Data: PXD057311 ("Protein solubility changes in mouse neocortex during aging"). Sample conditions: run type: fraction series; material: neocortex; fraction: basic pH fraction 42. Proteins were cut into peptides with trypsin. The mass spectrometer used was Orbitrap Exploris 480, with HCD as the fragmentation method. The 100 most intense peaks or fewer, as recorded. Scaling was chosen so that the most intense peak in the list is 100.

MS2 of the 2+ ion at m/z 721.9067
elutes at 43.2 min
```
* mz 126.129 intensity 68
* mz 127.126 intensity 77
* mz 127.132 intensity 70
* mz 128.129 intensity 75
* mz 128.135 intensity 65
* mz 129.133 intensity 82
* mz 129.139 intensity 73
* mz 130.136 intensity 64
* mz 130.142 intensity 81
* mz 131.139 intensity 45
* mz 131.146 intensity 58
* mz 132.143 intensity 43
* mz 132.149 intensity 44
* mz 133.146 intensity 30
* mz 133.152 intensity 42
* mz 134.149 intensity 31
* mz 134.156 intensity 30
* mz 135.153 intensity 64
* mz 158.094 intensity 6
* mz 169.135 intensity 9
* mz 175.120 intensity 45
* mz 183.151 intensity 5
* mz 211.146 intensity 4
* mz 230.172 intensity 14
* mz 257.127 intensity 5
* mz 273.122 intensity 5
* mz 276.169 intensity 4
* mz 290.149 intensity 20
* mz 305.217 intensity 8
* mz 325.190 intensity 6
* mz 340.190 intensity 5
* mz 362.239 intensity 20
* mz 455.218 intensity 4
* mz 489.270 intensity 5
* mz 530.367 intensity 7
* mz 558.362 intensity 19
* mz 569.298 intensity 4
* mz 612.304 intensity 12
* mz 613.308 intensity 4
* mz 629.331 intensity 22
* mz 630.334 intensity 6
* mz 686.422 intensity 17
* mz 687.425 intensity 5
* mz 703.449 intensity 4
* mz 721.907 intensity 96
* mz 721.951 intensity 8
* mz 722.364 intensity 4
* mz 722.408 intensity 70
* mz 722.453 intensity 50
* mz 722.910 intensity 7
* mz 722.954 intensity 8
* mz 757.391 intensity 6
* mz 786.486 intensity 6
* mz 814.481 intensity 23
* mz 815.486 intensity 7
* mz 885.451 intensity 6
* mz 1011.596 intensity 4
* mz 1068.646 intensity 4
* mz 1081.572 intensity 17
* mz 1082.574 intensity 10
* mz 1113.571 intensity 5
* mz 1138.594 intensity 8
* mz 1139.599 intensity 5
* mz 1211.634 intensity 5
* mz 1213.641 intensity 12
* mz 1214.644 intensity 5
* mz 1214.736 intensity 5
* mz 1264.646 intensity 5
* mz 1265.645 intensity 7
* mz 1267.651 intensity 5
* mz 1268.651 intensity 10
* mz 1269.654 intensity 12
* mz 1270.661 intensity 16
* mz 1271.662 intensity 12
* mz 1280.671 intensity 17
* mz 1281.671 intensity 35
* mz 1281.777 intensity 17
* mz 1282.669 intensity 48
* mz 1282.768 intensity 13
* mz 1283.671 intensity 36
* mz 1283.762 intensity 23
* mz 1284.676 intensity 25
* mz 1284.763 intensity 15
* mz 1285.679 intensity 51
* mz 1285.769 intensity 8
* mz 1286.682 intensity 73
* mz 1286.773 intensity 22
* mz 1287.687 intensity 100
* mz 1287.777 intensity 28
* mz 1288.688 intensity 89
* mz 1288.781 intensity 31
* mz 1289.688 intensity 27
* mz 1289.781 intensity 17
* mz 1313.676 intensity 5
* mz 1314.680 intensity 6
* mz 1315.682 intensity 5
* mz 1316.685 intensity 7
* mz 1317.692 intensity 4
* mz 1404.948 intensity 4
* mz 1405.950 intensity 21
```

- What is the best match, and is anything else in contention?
  [+304.2071]-GPVQQPLEDR (99%)

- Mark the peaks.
  721.907 -> precursor++; 129.133 -> reporter ion; 130.142 -> reporter ion; 127.126 -> reporter ion; 128.129 -> reporter ion; 129.139 -> reporter ion; 127.132 -> reporter ion; 722.408 -> precursor++ isotope; 126.129 -> reporter ion; 128.135 -> reporter ion; 130.136 -> reporter ion; 135.153 -> reporter ion; 131.146 -> reporter ion; 175.120 -> y1; 131.139 -> reporter ion; 132.149 -> reporter ion; 132.143 -> reporter ion; 133.152 -> reporter ion; 134.149 -> reporter ion; 133.146 -> reporter ion; 134.156 -> reporter ion; 814.481 -> b5; 629.331 -> y5; 290.149 -> y2; 362.239 -> b1; 558.362 -> b3; 686.422 -> b4; 1081.572 -> y9; 612.304 -> y5-NH3; 1082.574 -> y9 isotope; 305.217 -> whole tag; 815.486 -> b5 isotope; 722.910 -> precursor++ 2nd isotope; 530.367 -> a3; 757.391 -> y6; 325.190 -> internal PVQ; 158.094 -> y1-NH3; 630.334 -> y5 isotope; 885.451 -> y7; 786.486 -> a5; 340.190 -> internal PLE; 273.122 -> y2-NH3; 687.425 -> b4 isotope; 455.218 -> internal PLED; 613.308 -> y5-NH3 isotope

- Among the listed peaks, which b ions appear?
  b1, b3, b4 and b5.

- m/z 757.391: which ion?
  m/z: 757.391 | Ion: y6 | Description: the last 6 residues (QPLEDR), charge 1+

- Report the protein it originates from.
  Eukaryotic translation initiation factor 4 gamma, 3 (Eif4g3, A0AAA9WW03), residues 215 to 224.